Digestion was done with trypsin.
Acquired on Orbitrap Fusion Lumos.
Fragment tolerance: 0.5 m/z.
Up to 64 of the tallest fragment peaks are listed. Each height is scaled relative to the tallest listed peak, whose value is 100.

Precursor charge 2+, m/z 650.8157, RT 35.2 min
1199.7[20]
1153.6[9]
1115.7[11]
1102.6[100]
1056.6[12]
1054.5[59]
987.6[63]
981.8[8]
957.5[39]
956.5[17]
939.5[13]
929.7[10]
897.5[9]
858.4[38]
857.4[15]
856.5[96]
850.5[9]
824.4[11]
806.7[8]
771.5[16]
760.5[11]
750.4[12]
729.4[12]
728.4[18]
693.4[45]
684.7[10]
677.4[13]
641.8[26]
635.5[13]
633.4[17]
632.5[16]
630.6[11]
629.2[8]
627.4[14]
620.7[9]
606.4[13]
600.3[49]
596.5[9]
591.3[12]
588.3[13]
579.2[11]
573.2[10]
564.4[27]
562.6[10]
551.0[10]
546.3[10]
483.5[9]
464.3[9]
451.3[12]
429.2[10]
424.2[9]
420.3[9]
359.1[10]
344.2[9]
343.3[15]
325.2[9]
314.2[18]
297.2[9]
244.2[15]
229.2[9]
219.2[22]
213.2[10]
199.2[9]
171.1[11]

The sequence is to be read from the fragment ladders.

With m/z 650.8157 and charge 2+, the precursor has a neutral mass of 1299.617 Da.

y series from the C-terminal end, starting value H2O + H+ (19.018):
y ion 451.3: +432.3 = a gap, left open
y ion 564.4: +113.1 = L/I
y ion 693.4: +129.0 = E
y ion 856.5: +163.1 = Y
y ion 987.6: +131.1 = M
y ion 1102.6: +115.0 = D
y ion 1199.7: +97.1 = P
The whole peptide (MH+) lies 100.9 above the last y ion, matching T

b series, N-terminal end first, starting from the mass of a proton (1.007):
b2 199.2: +198.2 = a gap that could be P + T, or V + V
b3 314.2: +115.0 = D
b ion 850.5: +536.3 = a gap, left open
From the final b ion to the whole peptide (MH+ minus water): 432.1 = a gap, left open

Sequence with mass gaps: TPDMYEL[gap 432.3]. Any L could be I.

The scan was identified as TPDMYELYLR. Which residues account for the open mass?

The gap of 432.3 is YLR, calculated 432.249.
Its calculated mass is 1299.617 Da, and the precursor gives 1299.617.

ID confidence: 99%
Marked peaks: y8+ = 1102.6, y6+ = 856.5, y7+ = 987.6, y9++ = 600.3, y5+ = 693.4, y4+ = 564.4, precursor-H2O++ = 641.8, y9+ = 1199.7, b3+ = 314.2, y6+ M+1 = 857.4, y3+ = 451.3, a2+ = 171.1, y4-H2O+ = 546.3, b2+ = 199.2, b7+ = 850.5